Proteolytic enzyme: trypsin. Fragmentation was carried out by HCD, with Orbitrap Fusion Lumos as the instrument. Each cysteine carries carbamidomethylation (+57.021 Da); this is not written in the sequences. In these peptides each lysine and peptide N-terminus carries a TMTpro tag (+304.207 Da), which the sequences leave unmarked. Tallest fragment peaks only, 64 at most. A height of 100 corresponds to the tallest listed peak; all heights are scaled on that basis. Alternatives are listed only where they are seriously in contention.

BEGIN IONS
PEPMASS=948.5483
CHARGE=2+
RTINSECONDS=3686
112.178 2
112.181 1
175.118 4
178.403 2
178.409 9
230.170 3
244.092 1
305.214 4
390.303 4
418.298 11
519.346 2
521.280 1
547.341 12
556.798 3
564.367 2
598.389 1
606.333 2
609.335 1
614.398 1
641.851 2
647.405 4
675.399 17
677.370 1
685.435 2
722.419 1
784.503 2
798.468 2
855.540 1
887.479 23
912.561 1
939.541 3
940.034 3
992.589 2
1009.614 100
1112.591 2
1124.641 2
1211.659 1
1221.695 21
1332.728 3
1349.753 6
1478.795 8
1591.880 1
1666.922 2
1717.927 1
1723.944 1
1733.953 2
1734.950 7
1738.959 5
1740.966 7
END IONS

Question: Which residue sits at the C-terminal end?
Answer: It is arginine (R).

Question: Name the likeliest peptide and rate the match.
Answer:
- LEQPDPGAVAAAAILR	0.99

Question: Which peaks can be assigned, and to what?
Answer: y(1) = 175.118 | y(6) = 614.398 | y(7) = 685.435 | y(8) = 784.503 | y(9) = 855.540 | y(10) = 912.561 | y(11) = 1009.614 | y(12) = 1124.641 | y(13) = 1221.695 | y(14) = 1349.753 | y(15) = 1478.795 | b(1) = 418.298 | b(2) = 547.341 | b(3) = 675.399 | b(5) = 887.479 | b(8) = 1112.591 | b(9) = 1211.659 | y(11)-NH3 = 992.589 | y(14)-NH3 = 1332.728 | a(1) = 390.303 | a(2) = 519.346 | a(3) = 647.405 | parent-H2O++ = 939.541 | parent-NH3++ = 940.034 | tag ion = 305.214

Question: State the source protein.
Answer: Triokinase/FMN cyclase (TKFC, Q3LXA3), residues 552 to 567.

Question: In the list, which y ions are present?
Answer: y1, y6, y7, y8, y9, y10, y11, y12, y13, y14 and y15.